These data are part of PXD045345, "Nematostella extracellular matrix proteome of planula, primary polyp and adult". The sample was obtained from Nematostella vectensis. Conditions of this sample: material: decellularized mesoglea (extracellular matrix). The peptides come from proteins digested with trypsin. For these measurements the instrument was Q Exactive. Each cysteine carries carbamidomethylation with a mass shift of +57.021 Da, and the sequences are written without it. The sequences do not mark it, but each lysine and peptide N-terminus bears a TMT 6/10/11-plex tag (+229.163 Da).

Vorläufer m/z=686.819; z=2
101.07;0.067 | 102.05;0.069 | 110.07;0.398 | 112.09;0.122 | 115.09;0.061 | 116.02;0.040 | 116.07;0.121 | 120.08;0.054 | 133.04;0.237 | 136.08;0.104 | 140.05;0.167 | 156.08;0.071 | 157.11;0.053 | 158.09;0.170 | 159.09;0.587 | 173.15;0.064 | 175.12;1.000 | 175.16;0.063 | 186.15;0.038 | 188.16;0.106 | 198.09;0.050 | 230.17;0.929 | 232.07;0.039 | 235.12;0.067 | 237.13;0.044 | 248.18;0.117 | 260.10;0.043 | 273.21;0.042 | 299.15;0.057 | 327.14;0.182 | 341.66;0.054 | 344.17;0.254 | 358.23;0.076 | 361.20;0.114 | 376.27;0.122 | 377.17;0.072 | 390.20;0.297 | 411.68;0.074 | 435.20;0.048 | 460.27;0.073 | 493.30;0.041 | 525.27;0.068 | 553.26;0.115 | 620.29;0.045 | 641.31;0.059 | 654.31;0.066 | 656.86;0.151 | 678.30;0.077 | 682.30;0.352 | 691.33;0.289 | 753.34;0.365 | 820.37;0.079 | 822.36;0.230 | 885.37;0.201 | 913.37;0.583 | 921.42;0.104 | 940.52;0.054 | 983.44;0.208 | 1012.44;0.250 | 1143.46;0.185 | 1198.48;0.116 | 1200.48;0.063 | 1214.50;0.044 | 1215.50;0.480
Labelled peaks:
- y1, 175.12
- y2, 361.20
- y3, 460.27
- y4, 620.29
- y5, 691.33
- y6, 820.37
- y7, 983.44
- b1, 390.20
- b2, 553.26
- b3, 682.30
- b4, 753.34
- b5, 913.37
- b6, 1012.44
- y1-H2O, 157.11
- y1-NH3, 158.09
- y2-NH3, 344.17
- a2, 525.27
- a3, 654.31
- a5, 885.37
- parent-NH3++, 678.30
- AC internal, 232.07
- CV internal, 260.10
- imm(E), 102.05
- imm(R-NH3), 112.09
- imm(C(cam)), 133.04
- imm(Y), 136.08
- imm(W), 159.09
- whole tag, 230.17
Candidate: CYEACVWR [99%]
Modifications: only the fixed ones
Cleavages seen: 7 of 7
Protein: Uncharacterized protein (NEMVEDRAFT_v1g248768, A7T626)
Residues: 97-104